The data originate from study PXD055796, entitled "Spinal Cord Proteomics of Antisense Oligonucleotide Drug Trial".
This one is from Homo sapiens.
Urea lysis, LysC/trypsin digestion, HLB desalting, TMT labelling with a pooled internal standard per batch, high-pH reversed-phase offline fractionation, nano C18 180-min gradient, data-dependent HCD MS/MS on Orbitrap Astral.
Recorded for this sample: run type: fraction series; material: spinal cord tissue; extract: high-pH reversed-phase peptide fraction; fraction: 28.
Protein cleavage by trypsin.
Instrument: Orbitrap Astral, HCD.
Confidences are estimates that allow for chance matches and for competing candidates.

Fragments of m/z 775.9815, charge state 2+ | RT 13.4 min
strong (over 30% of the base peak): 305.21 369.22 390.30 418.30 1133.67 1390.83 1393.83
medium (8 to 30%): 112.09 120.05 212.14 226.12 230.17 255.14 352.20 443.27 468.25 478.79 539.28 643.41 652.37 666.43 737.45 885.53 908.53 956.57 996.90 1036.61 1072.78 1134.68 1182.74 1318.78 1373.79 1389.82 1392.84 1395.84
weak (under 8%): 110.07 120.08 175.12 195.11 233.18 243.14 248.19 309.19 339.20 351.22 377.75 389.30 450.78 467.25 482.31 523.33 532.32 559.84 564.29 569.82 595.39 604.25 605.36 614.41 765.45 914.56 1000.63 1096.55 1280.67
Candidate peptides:
- (tmtpro)-LPQLEALLPPR: firm, 99%
Mass error: -2.1 ppm; Explained intensity: 58%; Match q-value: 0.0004; Protein: DnaJ homolog subfamily A member 4 (DNAJA4, Q8WW22); Species: Homo sapiens; Precursor neutral mass: 1549.948 Da; Residues the ladder does not order: L4-E5
Marked peaks:
175.12	y1
369.22	y3
482.31	y4
595.39	y5
666.43	y6
1036.61	y9
1133.67	y10
418.30	b1
643.41	b3
885.53	b5
956.57	b6
1182.74	b8
255.14	y2-NH3
352.20	y3-NH3
390.30	a1
195.11	internal-PP
226.12	internal-PQ
243.14	internal-LE
339.20	internal-PQL
468.25	internal-PQLE
539.28	internal-PQLEA
652.37	internal-PQLEAL
112.09	immonium R-NH3
305.21	intact tag